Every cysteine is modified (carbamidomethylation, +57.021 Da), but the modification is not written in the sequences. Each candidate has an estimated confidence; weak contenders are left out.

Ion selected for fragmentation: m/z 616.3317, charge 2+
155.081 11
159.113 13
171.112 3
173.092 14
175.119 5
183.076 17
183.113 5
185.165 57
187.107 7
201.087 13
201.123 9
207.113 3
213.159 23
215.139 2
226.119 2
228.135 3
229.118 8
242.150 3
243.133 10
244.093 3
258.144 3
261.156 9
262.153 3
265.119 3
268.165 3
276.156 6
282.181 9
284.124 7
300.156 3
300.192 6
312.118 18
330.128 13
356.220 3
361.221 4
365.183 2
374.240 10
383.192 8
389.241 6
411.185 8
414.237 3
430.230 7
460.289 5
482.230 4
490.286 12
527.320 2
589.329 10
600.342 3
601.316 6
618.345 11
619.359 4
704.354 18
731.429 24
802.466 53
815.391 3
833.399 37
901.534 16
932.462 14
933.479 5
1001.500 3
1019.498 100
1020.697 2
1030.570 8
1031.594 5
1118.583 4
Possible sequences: {"LVSVEDEVVSR": 0.99}
Modifications: none
Formula: C52H90N14O20
Theoretical neutral mass: 1230.6456 Da
Explained intensity: 49%
Bond coverage: 10 of 10
Source protein: Fructose-1,6-bisphosphate aldolase class II (fba, O67396)
Position in protein: 138-148
Measured neutral mass: 1230.649 Da
Order not fixed by the main ion series: none
Interpreted peaks:
155.081 11 n/a
159.113 13 int(VS-28)
171.112 3 n/a
173.092 14 n/a
175.119 5 y1
183.076 17 n/a
183.113 5 n/a
185.165 57 a2
187.107 7 int(VS)
201.087 13 n/a
201.123 9 int(VE-28)
207.113 3 n/a
213.159 23 b2
215.139 2 n/a
226.119 2 n/a
228.135 3 n/a
229.118 8 int(VE)
242.150 3 n/a
243.133 10 n/a
244.093 3 n/a
258.144 3 n/a
261.156 9 n/a
262.153 3 y2
265.119 3 n/a
268.165 3 n/a
276.156 6 n/a
282.181 9 b3-18
284.124 7 n/a
300.156 3 n/a
300.192 6 b3
312.118 18 n/a
330.128 13 n/a
356.220 3 n/a
361.221 4 y3
365.183 2 n/a
374.240 10 n/a
383.192 8 n/a
389.241 6 n/a
411.185 8 n/a
414.237 3 n/a
430.230 7 n/a
460.289 5 y4
482.230 4 n/a
490.286 12 n/a
527.320 2 n/a
589.329 10 y5
600.342 3 n/a
601.316 6 n/a
618.345 11 n/a
619.359 4 n/a
704.354 18 y6
731.429 24 n/a
802.466 53 n/a
815.391 3 y7-18
833.399 37 y7
901.534 16 n/a
932.462 14 y8
933.479 5 n/a
1001.500 3 y9-18
1019.498 100 y9
1020.697 2 n/a
1030.570 8 n/a
1031.594 5 n/a
1118.583 4 y10

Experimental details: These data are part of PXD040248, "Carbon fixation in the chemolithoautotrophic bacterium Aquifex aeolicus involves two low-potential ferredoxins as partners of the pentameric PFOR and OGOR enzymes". The analysed material came from Aquifex aeolicus. Recorded for this sample: strain: VF5; material: cells; medium: SME mineral medium with thiosulfate under H2/CO2; time: late exponential phase; extract: total protein extract (5% SDS), S-Trap digestion. The sample was digested using trypsin. The mass spectrometer used was Q Exactive, with HCD as the fragmentation method.